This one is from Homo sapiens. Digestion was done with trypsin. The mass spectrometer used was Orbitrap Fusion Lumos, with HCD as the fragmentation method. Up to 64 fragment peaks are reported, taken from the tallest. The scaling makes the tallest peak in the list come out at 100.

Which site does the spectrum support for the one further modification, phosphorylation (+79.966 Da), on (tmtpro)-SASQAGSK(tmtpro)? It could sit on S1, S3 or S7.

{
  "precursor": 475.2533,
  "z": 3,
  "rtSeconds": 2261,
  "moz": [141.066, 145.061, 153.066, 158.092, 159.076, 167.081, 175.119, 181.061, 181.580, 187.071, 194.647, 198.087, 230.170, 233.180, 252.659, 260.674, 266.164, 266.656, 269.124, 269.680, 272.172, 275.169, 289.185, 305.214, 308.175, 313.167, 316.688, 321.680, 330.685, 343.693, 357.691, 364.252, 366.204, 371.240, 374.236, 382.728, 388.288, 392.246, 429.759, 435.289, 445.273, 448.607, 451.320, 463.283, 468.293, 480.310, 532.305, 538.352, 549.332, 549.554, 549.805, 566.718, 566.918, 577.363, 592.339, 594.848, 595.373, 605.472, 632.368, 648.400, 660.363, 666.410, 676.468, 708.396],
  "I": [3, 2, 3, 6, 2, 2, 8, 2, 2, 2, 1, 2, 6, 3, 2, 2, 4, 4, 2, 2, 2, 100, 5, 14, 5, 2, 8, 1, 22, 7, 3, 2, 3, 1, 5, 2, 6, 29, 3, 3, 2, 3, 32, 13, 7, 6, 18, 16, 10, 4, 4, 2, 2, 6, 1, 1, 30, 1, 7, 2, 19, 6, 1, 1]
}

The modification is placed on S3, which gives (tmtpro)-SAS(ph)QAGSK(tmtpro). Modification at S3 explains b1 at 392.246 and b2 at 463.283; modification at S1 does not. y2 at 538.352, y3 at 595.373 and y4 at 666.410 will fit S3 but will not fit S7.

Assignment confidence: 99%
Marked peaks: 451.320 (y1) | 538.352 (y2) | 269.680 (y2^2+) | 595.373 (y3) | 666.410 (y4) | 392.246 (b1) | 463.283 (b2) | 260.674 (y2-18^2+) | 577.363 (y3-18) | 289.185 (y3-18^2+) | 648.400 (y4-18) | 445.273 (b2-18) | 532.305 (b3-98) | 660.363 (b4-98) | 364.252 (a1) | 435.289 (a2) | 305.214 (cleaved tag)